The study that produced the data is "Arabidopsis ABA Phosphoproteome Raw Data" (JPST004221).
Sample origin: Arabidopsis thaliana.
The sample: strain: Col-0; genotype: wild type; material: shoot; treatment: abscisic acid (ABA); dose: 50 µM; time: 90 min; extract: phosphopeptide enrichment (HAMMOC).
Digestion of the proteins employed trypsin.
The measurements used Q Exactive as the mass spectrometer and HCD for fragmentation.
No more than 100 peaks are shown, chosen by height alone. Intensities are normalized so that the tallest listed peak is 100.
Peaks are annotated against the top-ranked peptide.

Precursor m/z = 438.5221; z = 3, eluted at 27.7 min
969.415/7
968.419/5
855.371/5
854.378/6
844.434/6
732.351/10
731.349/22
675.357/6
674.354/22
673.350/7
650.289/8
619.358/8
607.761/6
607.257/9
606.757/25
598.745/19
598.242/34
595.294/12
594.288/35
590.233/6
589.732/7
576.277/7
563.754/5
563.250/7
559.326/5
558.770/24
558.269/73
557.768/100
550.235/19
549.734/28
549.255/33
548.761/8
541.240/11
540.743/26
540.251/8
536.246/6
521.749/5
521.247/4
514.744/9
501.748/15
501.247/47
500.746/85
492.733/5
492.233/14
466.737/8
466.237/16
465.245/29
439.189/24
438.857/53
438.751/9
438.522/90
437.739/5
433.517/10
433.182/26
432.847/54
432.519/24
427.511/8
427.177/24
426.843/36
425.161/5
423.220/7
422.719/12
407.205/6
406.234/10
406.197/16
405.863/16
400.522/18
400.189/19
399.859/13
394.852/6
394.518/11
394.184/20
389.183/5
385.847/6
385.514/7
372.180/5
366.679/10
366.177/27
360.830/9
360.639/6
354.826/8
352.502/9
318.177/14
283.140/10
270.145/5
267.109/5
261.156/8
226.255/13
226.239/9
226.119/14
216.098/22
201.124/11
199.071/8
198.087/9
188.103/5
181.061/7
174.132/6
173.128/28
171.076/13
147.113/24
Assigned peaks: 147.113 y1, 173.128 internal SL-CO, 174.132 internal SL-CO M+1, 188.103 a2, 198.087 b2-H2O, 199.071 b2-NH3, 201.124 internal SL, 216.098 b2, 261.156 y2, 267.109 internal HE, 318.177 y3, 360.639 b6^2, 366.177 y6^2, 366.679 y6^2 M+1, 405.863 prec-H3PO4^3, 406.197 prec-H3PO4^3 M+1, 422.719 y7^2, 423.220 y7^2 M+1, 425.161 b7^2, 432.519 prec-H2O^3, 432.847 prec-NH3^3, 433.182 prec-NH3^3 M+1, 433.517 prec-NH3^3 M+2, 438.522 prec^3, 438.857 prec^3 M+1, 439.189 prec^3 M+2, 465.245 y4, 466.237 y8^2, 466.737 y8^2 M+1, 500.746 y9-H3PO4^2, 501.247 y9-H3PO4^2 M+1, 501.748 y9-H3PO4^2 M+2, 549.734 y9^2, 550.235 y9^2 M+1, 557.768 y10-H3PO4^2, 558.269 y10-H3PO4^2 M+1, 558.770 y10-H3PO4^2 M+2, 576.277 y5-H2O, 594.288 y5, 595.294 y5 M+1, 598.242 y10-NH3^2, 598.745 y10-NH3^2 M+1, 606.757 y10^2, 607.257 y10^2 M+1, 607.761 y10^2 M+2, 731.349 y6, 732.351 y6 M+1, 844.434 y7
Top candidate: TNS[+79.9663]SLHEFGNK
Probability correct: 0.85
Close rivals: TNSS[+79.9663]LHEFGNK [0.15]
Theoretical neutral mass: 1312.5449 Da
Intensity explained: 68%
Cleavages seen: 10 of 10
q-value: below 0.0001